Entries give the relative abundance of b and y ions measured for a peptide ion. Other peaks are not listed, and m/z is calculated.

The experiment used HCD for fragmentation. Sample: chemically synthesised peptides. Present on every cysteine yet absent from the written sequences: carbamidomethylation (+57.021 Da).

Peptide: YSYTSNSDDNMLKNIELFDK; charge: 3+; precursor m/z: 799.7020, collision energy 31
147.1128 ... 538 (y1)
251.1026 ... 999 (b2)
262.1397 ... 500 (y2)
409.2082 ... 461 (y3)
522.2922 ... 461 (y4)
651.3348 ... 154 (y5)
740.3792 ... 115 (y12++)
764.4189 ... 154 (y6)
841.4087 ... 538 (y14++)
878.4618 ... 461 (y7)
898.4302 ... 423 (y15++)
941.9462 ... 999 (y16++)
992.4700 ... 922 (y17++)
1006.5568 ... 423 (y8)
1074.0017 ... 461 (y18++)
1117.5177 ... 154 (y19++)
1364.7242 ... 115 (y11)

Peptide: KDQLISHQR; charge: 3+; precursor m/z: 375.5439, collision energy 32
175.1190 ... 999 (y1)
220.6219 ... 138 (y3++)
244.1292 ... 138 (b2)
264.1379 ... 103 (y4++)
303.1775 ... 276 (y2)
372.1878 ... 69 (b3)
440.2365 ... 379 (y3)
485.2718 ... 138 (b4)
527.2685 ... 896 (y4)
640.3525 ... 379 (y5)
753.4366 ... 207 (y6)

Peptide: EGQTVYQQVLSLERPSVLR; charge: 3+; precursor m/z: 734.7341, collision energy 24
315.1299 ... 50 (b3)
416.1776 ... 30 (b4)
485.2956 ... 10 (y8++)
515.2460 ... 40 (b5)
528.8116 ... 40 (y9++)
585.3537 ... 50 (y10++)
634.8879 ... 50 (y11++)
698.9172 ... 90 (y12++)
762.9465 ... 180 (y13++)
844.4781 ... 999 (y14++)
894.0123 ... 190 (y15++)
944.5362 ... 210 (y16++)

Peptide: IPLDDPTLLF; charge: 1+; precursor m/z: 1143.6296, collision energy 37
166.0863 ... 40 (y1)
211.1441 ... 999 (b2)
279.1703 ... 110 (y2)
324.2282 ... 120 (b3)
439.2551 ... 330 (b4)
554.2820 ... 859 (b5)
590.3548 ... 100 (y5)
651.3348 ... 40 (b6)
752.3825 ... 440 (b7)
865.4666 ... 80 (b8)

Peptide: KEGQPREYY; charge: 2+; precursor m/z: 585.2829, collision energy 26
182.0812 ... 158 (y1)
258.1448 ... 158 (b2)
315.1663 ... 37 (b3)
345.1445 ... 98 (y2)
413.2143 ... 85 (b7++)
443.2249 ... 122 (b4)
494.7460 ... 548 (b8++)
521.2354 ... 24 (y8++)
630.2882 ... 24 (y4)
696.3787 ... 24 (b6)
727.3409 ... 670 (y5)
825.4213 ... 49 (b7)
855.3995 ... 61 (y6)
912.4210 ... 902 (y7)
988.4847 ... 37 (b8)
1041.4636 ... 999 (y8)

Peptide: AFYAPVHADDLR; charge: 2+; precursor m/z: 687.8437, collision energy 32
175.1190 ... 70 (y1)
219.1128 ... 350 (b2)
288.2030 ... 769 (y2)
363.6801 ... 230 (y6++)
382.1761 ... 440 (b3)
403.2299 ... 100 (y3)
413.2143 ... 30 (y7++)
453.2133 ... 70 (b4)
461.7407 ... 380 (y8++)
497.2592 ... 180 (y9++)
518.2569 ... 40 (y4)
550.2660 ... 20 (b5)
578.7909 ... 70 (y10++)
589.2940 ... 160 (y5)
652.3251 ... 30 (y11++)
726.3529 ... 250 (y6)
786.3933 ... 20 (b7)
825.4213 ... 100 (y7)
857.4304 ... 10 (b8)
922.4741 ... 999 (y8)
993.5112 ... 220 (y9)
1087.4844 ... 80 (b10)
1156.5746 ... 140 (y10)